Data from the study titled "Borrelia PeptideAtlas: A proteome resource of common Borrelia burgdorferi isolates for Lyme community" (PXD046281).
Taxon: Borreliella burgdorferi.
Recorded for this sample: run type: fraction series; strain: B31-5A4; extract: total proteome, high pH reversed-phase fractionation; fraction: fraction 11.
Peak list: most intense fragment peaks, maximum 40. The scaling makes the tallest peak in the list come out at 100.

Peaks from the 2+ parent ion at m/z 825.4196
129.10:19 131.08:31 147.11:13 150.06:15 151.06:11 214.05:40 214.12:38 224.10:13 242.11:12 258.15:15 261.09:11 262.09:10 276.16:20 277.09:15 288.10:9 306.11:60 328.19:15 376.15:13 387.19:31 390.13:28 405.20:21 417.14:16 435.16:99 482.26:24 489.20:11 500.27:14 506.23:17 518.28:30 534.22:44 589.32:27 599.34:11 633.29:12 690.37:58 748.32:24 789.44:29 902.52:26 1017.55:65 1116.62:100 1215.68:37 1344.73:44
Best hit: none found
Neutral mass: 1648.825 Da